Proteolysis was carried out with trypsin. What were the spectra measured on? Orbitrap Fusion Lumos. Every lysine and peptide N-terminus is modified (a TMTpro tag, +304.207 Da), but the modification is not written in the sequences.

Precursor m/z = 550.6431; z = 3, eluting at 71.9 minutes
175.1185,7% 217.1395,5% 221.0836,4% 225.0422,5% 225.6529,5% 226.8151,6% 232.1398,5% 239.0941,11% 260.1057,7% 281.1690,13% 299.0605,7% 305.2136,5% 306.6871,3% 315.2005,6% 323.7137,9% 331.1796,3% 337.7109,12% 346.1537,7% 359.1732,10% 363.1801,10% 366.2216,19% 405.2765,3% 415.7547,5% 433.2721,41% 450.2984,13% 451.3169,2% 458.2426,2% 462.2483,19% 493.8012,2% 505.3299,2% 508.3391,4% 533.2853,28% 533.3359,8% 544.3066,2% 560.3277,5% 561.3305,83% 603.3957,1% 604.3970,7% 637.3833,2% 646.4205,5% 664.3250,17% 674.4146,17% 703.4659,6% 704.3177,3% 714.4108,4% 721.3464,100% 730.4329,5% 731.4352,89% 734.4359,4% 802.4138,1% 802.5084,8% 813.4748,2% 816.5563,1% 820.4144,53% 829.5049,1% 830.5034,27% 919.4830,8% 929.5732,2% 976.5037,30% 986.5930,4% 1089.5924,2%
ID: QQIGVVGMAVMGR, probability 0.99
PTMs: only the fixed ones
Calculated monoisotopic mass: 1648.9078 Da
Precursor mass error: -0.2 ppm
Share of listed intensity explained: 78%
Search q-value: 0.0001
Interpreted peaks:
175.12: y1
232.14: y2
363.18: y3
462.25: y4
533.29: y5
664.33: y6
721.35: y7
820.41: y8
919.48: y9
976.50: y10
1089.59: y11
433.27: b1
561.33: b2
674.41: b3
731.44: b4
830.50: b5
929.57: b6
986.59: b7
346.15: y3-NH3
704.32: y7-NH3
544.31: b2-NH3
714.41: b4-NH3
813.47: b5-NH3
405.28: a1
533.34: a2
646.42: a3
802.51: a5
260.11: int. GMA
359.17: int. VGMA
305.21: cleaved tag